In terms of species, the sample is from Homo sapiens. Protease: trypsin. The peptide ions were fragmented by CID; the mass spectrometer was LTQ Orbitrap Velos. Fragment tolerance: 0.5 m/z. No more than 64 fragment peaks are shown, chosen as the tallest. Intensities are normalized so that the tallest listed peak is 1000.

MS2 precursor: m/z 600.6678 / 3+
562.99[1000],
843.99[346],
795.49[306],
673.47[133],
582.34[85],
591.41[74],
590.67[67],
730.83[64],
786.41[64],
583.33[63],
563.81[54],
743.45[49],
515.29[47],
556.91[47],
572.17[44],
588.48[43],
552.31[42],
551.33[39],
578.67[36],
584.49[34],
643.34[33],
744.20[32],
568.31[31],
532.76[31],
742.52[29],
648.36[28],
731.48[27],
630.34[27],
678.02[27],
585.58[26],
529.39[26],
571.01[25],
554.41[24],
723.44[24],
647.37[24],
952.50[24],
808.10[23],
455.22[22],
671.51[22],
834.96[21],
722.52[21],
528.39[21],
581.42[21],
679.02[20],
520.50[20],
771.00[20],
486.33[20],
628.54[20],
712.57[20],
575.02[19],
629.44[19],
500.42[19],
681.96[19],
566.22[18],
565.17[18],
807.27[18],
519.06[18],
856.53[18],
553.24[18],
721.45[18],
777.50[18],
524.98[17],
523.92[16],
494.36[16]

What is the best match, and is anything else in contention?
LDSVSQISNIDLLNLR, probability 99%

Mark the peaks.
843.99 y15++, 515.29 y4+, 630.34 b6+